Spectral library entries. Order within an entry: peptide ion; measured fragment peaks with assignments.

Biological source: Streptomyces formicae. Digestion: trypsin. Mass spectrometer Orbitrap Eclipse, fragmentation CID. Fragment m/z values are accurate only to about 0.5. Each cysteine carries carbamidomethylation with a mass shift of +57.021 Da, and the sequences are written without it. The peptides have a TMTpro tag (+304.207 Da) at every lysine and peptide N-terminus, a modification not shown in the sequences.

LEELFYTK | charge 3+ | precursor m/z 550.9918
230.2 4
237.1 4
265.1 4
276.7 5 y2²⁺
349.2 47
349.7 9
358.2 28 y3²⁺
358.7 9
388.3 5
395.2 25 b4²⁺
395.7 8
404.3 40
422.8 38
423.4 12
431.8 13 y4²⁺
432.3 4
450.3 8
451.3 96 y1
452.3 21 y1+i
457.2 9
468.3 6
468.8 100 b5²⁺
469.3 25
469.7 3
479.3 6 y5-H2O²⁺
485.3 19
485.7 7
490.3 6
494.3 7
496.0 4
504.6 4
507.3 8
508.3 7
515.4 9
516.0 10
523.5 22
533.2 26
534.3 12
537.3 4
539.1 39
541.8 16
542.3 12
545.0 41 p-H2O³⁺
562.3 6
566.4 4
586.7 4
591.8 4 b7-H2O²⁺
600.4 7
600.8 91 b7²⁺
601.4 35
645.4 12
676.4 17 b3
677.3 4 b3+i
697.5 34 y3-H2O
698.4 11
715.4 33 y3
716.4 9 y3+i
789.5 80 b4
790.5 20 b4+i
822.5 4
844.5 9 y4-H2O
936.6 85 b5
937.6 34 b5+i
987.5 4
P(correct): 0.99